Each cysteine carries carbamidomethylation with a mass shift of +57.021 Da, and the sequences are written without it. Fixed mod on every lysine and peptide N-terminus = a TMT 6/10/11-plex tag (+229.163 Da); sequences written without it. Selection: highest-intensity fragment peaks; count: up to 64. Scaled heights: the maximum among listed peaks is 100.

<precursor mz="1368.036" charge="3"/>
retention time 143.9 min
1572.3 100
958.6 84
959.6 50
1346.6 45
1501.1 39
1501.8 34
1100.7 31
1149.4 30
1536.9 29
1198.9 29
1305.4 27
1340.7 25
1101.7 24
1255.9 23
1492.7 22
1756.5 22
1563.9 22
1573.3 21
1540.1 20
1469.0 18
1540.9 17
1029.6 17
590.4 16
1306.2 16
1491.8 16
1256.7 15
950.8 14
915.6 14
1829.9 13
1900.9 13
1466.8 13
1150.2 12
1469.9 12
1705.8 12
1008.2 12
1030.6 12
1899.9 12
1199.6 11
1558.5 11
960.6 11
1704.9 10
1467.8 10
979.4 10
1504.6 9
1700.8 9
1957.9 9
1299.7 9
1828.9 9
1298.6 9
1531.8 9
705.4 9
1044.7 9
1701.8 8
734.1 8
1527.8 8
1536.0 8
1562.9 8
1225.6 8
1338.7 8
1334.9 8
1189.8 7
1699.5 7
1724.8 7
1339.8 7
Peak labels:
590.4 y3+
705.4 y4+
915.6 b11++
958.6 y7+
959.6 y7+ isotope
1008.2 b14++
1029.6 y8+
1030.6 y8+ isotope
1100.7 y9+
1101.7 y9+ isotope
1225.6 b6+
1338.7 b7+
1339.8 b7+ isotope
1491.8 y12+
1501.1 b23++
1527.8 b24-H2O++
1536.9 b24++ or b9-H2O+
1572.3 b25++
1700.8 y30++
1704.9 y14+
1705.8 y14+ isotope
1756.5 b29++
1829.9 b11+
1957.9 b13+
Top candidate: KNHEEELQ(+0.98)SFQAGGPGEVNVEM(+15.99)DAAPGVDLTK selected as M+1
How sure: doubtful, 35%
Lower-ranked matches: KN(+0.98)HEEELQSFQAGGPGEVNVEM(+15.99)DAAPGVDLTK selected as M+1, doubtful, 25%; KNHEEELQSFQ(+0.98)AGGPGEVNVEM(+15.99)DAAPGVDLTK selected as M+1, doubtful, 25%
Protein match: Keratin, type I cytoskeletal 12 (Krt12, Q64291) | Position in protein: 258-289 | Organism: Mus musculus | Precursor neutral mass: 4101.086 Da (M+1 peak)

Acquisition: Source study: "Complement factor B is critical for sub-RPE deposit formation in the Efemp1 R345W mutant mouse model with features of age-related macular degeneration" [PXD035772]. The sample comes from Mus musculus. Protein digestion was performed with trypsin. Fragmentation: CID; instrument: Orbitrap Fusion Lumos. Low-resolution MS/MS; allow 0.5 m/z on fragment masses.